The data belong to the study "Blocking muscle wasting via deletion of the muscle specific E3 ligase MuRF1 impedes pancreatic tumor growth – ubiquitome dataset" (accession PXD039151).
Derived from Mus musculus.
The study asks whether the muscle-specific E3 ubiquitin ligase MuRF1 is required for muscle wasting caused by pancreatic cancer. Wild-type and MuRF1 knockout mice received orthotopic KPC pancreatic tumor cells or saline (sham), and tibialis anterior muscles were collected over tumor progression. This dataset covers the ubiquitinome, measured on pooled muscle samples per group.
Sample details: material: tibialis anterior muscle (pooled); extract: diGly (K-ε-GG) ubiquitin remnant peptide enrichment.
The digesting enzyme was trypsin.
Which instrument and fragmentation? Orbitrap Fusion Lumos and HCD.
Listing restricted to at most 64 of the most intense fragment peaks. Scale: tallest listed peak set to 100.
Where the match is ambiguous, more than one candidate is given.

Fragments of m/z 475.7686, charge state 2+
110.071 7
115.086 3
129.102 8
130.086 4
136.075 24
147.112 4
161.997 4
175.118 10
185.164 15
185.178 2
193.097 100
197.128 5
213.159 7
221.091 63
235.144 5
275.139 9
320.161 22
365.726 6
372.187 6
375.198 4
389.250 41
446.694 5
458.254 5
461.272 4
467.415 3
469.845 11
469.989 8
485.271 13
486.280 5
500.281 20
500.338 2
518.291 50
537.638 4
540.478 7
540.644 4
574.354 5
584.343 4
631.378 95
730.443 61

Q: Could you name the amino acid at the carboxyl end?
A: Lysine (K).

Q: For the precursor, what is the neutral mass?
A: 949.523 Da, found by subtracting 1.00728 from the m/z and multiplying the difference by 2.

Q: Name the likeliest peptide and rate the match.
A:
1. GYVIEK[GG]K (firm, 99%)

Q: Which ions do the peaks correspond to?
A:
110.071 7 unassigned
115.086 3 unassigned
129.102 8 y1-H2O
130.086 4 y1-NH3
136.075 24 Imm-Y
147.112 4 y1
161.997 4 unassigned
175.118 10 unassigned
185.164 15 int(VI-CO)
185.178 2 unassigned
193.097 100 a2
197.128 5 unassigned
213.159 7 int(VI)
221.091 63 b2
235.144 5 unassigned
275.139 9 unassigned
320.161 22 b3
365.726 6 y5++
372.187 6 int(EK[GG])
375.198 4 unassigned
389.250 41 y2
446.694 5 unassigned
458.254 5 unassigned
461.272 4 unassigned
467.415 3 unassigned
469.845 11 unassigned
469.989 8 unassigned
485.271 13 int(IEK[GG])
486.280 5 unassigned
500.281 20 y3-H2O
500.338 2 unassigned
518.291 50 y3
537.638 4 unassigned
540.478 7 unassigned
540.644 4 unassigned
574.354 5 unassigned
584.343 4 int(VIEK[GG])
631.378 95 y4
730.443 61 y5

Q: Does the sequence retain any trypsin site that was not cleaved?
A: The peptide contains none.